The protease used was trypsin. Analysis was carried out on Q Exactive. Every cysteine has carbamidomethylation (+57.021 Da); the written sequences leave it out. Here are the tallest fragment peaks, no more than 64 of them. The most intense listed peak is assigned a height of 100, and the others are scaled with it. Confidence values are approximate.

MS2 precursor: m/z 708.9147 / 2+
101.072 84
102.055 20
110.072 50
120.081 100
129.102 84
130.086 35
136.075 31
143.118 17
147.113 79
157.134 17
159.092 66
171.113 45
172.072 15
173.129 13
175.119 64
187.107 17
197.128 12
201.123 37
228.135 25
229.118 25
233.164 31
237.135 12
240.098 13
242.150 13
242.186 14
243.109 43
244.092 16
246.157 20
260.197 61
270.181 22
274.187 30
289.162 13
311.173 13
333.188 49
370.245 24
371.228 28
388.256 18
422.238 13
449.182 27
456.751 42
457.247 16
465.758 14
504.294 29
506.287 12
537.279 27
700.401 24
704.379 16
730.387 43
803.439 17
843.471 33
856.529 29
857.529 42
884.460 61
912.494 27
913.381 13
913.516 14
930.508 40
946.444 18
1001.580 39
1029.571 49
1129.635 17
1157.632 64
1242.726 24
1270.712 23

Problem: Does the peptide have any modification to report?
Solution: The answer is no.

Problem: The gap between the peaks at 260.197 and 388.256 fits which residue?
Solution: The step is 128.059; glutamine (Q) has residue mass 128.059 and matches it.

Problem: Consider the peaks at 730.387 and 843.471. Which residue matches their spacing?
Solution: Between the peaks lies a gap of 113.084, matching leucine or isoleucine (L/I), for which the residue mass is 113.084.

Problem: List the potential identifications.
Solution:
#1 RTVFPEISVQLK, very strong

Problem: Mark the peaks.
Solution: 101.072 [imm. Q], 102.055 [imm. E], 120.081 [imm. F], 129.102 [y1-H2O], 130.086 [y1-NH3], 147.113 [y1], 242.186 [y2-H2O], 260.197 [y2], 370.245 [y3-H2O], 371.228 [y3-NH3], 388.256 [y3], 422.238 [b7++], 456.751 [b8-H2O++], 457.247 [b8-NH3++], 465.758 [b8++], 504.294 [b4], 506.287 [b9-H2O++], 700.401 [precursor-NH3++], 730.387 [b6], 843.471 [b7], 912.494 [b8-H2O], 930.508 [b8], 1001.580 [a9], 1029.571 [b9], 1129.635 [a10], 1157.632 [b10], 1242.726 [a11], 1270.712 [b11]

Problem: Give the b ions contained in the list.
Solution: b4, b6, b7, b8, b9, b10 and b11.